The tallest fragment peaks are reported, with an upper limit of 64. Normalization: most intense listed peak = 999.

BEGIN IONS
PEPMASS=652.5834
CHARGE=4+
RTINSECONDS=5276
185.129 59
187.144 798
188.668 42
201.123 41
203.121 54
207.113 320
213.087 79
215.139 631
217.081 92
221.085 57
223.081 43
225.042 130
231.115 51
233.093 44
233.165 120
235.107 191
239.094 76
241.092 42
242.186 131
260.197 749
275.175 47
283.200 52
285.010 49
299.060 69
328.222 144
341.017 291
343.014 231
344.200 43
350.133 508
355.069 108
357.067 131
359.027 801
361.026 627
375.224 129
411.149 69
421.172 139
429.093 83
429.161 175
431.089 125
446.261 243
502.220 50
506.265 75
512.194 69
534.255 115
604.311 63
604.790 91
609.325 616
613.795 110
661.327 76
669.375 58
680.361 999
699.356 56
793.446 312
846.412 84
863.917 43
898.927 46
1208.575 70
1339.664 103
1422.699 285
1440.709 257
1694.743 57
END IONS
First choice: TLIFGHKNPDTDTICSAIAYADLK
Assignment confidence: 90%
Modifications: none | Formula: C116H183N29O37S | Calculated mass: 2606.3050 Da | Precursor error: -0.2 ppm | Backbone bonds with an ion: 11 of 23 | Protein match: Probable manganese-dependent inorganic pyrophosphatase (ppaC, A0A0B6AIG3) | Taxon: Priestia megaterium | Stretches of unproven order: T1-L2, F4-H6, K7-D12, I14-A17, L23-K24
Matched peaks: y2 +LK at 260.20 | y3 +D at 375.22 | y4 +A at 446.26 | y5 +Y at 609.33 | y6 +A at 680.36 | y7 +I at 793.45 | b2 +TL at 215.14 | b3 +I at 328.22 | b6 +FGH at 669.38 | b12 at 1339.66 | b13 +T at 1440.71 | y2-H2O at 242.19 | b11-NH3++ at 604.31 | b12-H2O++ at 661.33 | b13-H2O at 1422.70 | b16-NH3++ at 863.92 | b17-H2O++ at 898.93 | a2 at 187.14 | int AI at 185.13 | int AY-CO at 207.11 | int PD at 213.09 | int DT at 217.08 | int AY at 235.11 | int YAD at 350.13 | int AYAD at 421.17 | int PDTD at 429.16

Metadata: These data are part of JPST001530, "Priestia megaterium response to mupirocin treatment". The sample originates from Priestia megaterium NBRC 15308 = ATCC 14581. Sample details: strain: NBRC 15308 (ATCC 14581). enzyme=trypsin. Instrument of acquisition: Q Exactive.